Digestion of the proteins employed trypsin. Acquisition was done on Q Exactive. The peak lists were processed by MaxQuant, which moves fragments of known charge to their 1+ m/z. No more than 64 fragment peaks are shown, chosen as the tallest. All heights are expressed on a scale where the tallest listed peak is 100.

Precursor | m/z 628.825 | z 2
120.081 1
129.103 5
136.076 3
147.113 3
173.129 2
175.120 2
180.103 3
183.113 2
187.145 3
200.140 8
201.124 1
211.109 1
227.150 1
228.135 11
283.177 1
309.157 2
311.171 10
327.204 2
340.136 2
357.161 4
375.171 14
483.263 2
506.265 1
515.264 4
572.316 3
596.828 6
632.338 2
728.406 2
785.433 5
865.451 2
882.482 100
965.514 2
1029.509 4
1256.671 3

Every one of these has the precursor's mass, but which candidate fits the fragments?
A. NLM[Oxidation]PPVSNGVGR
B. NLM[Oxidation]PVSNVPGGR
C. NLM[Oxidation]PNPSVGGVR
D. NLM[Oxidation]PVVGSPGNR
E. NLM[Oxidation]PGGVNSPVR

E fits best.

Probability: 99%
Assigned peaks: {"882.482": "y9+", "375.171": "b3+", "228.135": "b2+", "311.171": "b3-CH4SO+", "200.140": "a2+", "596.828": "p-CH4SO++", "785.433": "y8+", "357.161": "b3-H2O+", "515.264": "y10++", "1029.509": "y10+", "572.316": "y5+", "483.263": "y10-CH4SO++", "965.514": "y10-CH4SO+", "175.120": "y1+", "865.451": "y9-NH3+", "728.406": "y7+", "211.109": "b2-NH3+"}